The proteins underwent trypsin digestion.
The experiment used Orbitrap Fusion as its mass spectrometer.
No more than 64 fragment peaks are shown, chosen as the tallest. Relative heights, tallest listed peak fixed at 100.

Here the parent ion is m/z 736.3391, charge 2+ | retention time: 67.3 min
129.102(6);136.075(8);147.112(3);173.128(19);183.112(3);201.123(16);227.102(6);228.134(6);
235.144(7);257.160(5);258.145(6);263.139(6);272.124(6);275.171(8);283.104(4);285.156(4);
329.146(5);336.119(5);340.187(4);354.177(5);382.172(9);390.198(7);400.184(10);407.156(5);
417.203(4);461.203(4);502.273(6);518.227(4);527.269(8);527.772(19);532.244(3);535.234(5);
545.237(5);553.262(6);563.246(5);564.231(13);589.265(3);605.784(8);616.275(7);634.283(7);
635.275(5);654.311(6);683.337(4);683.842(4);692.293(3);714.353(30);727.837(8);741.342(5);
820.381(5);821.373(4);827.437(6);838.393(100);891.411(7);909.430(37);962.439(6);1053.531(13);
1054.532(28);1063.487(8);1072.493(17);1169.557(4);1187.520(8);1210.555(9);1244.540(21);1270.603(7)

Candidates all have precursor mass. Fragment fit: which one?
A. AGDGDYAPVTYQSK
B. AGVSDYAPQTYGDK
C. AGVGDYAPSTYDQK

Choice C, AGVGDYAPSTYDQK. Series b and y, matched ions: 1 for A, 4 for B and 16 for C.

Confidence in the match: almost certain
Peaks accounted for: 129.102 y1-H2O; 136.075 immonium Y; 147.112 y1; 228.134 b3; 257.160 y2-H2O; 258.145 y2-NH3; 272.124 internal VGD; 275.171 y2; 285.156 b4; 329.146 internal GVGD; 336.119 internal GDY; 382.172 b5-H2O; 390.198 y3; 400.184 b5; 407.156 internal YDQ; 545.237 b6-H2O; 553.262 y4; 563.246 b6; 564.231 internal PSTYD; 616.275 b7-H2O; 634.283 b7; 654.311 y5; 692.293 internal PSTYDQ; 741.342 y6; 820.381 y7-H2O; 821.373 y7-NH3; 838.393 y7; 909.430 y8; 1072.493 y9; 1187.520 y10; 1244.540 y11
Apparently also in the isolation window: TVTDPELPDGAAQR (2+, m/z 735.36): 201.123 b2; 502.273 y5; 714.353 y7; 827.437 y8; 1053.531 y10